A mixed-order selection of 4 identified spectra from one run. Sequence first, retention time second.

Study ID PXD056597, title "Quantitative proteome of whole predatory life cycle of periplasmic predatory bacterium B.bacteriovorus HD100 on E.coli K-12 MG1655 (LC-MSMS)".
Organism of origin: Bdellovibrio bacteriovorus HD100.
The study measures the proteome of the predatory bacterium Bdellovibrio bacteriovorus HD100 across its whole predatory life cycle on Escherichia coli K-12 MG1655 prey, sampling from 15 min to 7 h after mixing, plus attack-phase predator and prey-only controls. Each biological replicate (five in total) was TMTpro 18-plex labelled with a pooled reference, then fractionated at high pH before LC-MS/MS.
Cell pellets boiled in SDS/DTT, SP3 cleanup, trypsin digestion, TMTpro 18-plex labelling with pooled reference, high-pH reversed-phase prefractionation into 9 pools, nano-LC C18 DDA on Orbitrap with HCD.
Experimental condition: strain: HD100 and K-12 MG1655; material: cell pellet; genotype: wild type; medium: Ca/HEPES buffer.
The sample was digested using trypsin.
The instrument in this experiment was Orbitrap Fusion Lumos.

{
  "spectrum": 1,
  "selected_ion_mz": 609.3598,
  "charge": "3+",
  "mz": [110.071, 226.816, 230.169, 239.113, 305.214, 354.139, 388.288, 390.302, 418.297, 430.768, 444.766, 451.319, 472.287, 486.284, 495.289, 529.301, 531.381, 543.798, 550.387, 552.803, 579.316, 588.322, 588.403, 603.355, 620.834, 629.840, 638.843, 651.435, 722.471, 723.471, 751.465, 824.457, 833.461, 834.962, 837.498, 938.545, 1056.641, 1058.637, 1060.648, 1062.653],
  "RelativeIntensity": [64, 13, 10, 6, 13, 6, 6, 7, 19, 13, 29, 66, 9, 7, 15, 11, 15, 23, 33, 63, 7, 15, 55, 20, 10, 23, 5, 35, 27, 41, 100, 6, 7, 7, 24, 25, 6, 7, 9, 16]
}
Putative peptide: [TMTpro]-LLGYHTDATVK[TMTpro]
How sure: 99%
Also possible: n/a
Peak annotations: 110.07 [imm. H], 239.11 [HT internal], 305.21 [intact tag], 354.14 [HTD internal], 390.30 [a1], 418.30 [b1], 444.77 [b5^2], 451.32 [y1], 486.28 [b6-H2O^2], 495.29 [b6^2], 529.30 [y7-H2O^2], 531.38 [b2], 543.80 [b7-H2O^2], 550.39 [y2], 552.80 [b7^2], 579.32 [b8-H2O^2], 588.32 [b8^2], 588.40 [b3], 603.36 [p-H2O^3], 629.84 [b9-H2O^2], 638.84 [b9^2], 651.44 [y3], 722.47 [y4], 723.47 [a4], 751.47 [b4], 837.50 [y5], 938.55 [y6]
RT: 60.5 min

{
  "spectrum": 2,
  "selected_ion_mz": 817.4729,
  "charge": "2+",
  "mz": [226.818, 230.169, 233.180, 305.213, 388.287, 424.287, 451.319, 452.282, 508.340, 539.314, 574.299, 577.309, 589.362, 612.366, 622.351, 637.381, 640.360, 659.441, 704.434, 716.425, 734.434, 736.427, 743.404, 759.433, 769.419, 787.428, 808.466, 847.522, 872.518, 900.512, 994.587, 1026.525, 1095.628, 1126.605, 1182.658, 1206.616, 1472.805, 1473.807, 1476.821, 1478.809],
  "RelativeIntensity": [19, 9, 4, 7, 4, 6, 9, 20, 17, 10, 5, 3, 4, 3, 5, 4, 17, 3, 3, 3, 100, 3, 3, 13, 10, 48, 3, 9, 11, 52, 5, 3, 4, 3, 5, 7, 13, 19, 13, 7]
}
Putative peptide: [TMTpro]-FSTFIPEGK[TMTpro]
How sure: 99%
Also possible: n/a
Peak annotations: 305.21 [intact tag], 424.29 [a1], 451.32 [y1], 452.28 [b1], 508.34 [y2], 539.31 [b2], 612.37 [a3], 622.35 [b3-H2O], 637.38 [y3], 640.36 [b3], 716.43 [y4-H2O], 734.43 [y4], 759.43 [a4], 769.42 [b4-H2O], 787.43 [b4], 808.47 [p-H2O^2], 847.52 [y5], 872.52 [a5], 900.51 [b5], 994.59 [y6], 1095.63 [y7], 1126.61 [b7], 1182.66 [y8]
RT: 77.0 min

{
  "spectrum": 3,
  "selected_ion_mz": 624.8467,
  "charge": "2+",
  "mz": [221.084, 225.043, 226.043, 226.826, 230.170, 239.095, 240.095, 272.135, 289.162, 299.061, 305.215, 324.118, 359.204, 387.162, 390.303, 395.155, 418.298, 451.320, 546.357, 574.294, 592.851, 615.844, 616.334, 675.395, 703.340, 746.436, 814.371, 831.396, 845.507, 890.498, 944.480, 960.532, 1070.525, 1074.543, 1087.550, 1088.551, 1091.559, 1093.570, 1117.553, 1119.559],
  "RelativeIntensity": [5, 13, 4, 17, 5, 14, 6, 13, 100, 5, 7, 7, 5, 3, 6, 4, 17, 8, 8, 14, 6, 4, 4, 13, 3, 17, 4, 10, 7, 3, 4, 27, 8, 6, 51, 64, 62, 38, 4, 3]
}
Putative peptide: [TMTpro]-IQEAVDNR
How sure: 99%
Also possible: n/a
Peak annotations: 272.14 [y2-NH3], 289.16 [y2], 305.22 [intact tag], 387.16 [y3-NH3], 390.30 [a1], 418.30 [b1], 546.36 [b2], 574.29 [y5], 615.84 [p-H2O^2], 616.33 [p-NH3^2], 675.40 [b3], 703.34 [y6], 746.44 [b4], 814.37 [y7-NH3], 831.40 [y7], 845.51 [b5], 960.53 [b6]
RT: 42.6 min

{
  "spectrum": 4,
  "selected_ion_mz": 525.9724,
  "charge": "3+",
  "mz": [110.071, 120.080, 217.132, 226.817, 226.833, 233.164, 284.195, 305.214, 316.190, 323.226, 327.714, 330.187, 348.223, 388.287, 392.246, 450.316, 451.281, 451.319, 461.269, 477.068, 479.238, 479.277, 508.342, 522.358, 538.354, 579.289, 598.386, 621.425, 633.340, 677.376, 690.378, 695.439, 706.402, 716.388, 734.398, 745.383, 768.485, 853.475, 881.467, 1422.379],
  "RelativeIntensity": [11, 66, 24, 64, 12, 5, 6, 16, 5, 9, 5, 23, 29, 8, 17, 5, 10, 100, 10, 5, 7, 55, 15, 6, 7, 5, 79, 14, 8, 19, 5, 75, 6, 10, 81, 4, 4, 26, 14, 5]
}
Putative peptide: [TMTpro]-SSPTGFPFK[TMTpro]
How sure: 99%
Also possible: n/a
Peak annotations: 120.08 [imm. F], 305.21 [intact tag], 348.22 [y3^2], 392.25 [b1], 451.28 [a2], 451.32 [y1], 461.27 [b2-H2O], 479.28 [b2], 598.39 [y2], 677.38 [b4], 695.44 [y3], 706.40 [a5], 716.39 [b5-H2O], 734.40 [b5], 853.48 [a6], 881.47 [b6]
RT: 70.4 min